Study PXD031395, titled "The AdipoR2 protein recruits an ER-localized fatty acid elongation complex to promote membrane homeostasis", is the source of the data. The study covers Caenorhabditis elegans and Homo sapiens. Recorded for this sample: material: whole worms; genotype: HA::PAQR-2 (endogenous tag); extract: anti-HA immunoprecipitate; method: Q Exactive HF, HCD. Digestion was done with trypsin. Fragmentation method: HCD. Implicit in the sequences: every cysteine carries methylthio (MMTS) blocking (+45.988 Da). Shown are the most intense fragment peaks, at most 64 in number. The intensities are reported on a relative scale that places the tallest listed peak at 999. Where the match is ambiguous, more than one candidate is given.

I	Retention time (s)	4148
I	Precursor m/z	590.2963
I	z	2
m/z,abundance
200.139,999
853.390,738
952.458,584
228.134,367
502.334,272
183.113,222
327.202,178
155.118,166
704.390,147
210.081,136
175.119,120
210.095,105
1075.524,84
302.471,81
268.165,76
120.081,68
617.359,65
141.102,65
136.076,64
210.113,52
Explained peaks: {"175.12": "y1 +R", "502.33": "y4 +LLT", "617.36": "y5 +D", "704.39": "y6 +S", "853.39": "y7 +C", "952.46": "y8 +V", "228.13": "b2 +NL", "327.20": "b3 +V", "200.14": "a2"}
Likeliest peptide: NLVCSDLLTR
How sure: 99%
Mods: only the fixed ones; Monoisotopic mass: 1178.5788 Da; Cleavages seen: 6 of 9; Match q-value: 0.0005; Species: Caenorhabditis elegans; Neutral mass: 1178.578 Da; Order not fixed by the main ion series: N1-L2, L7-T9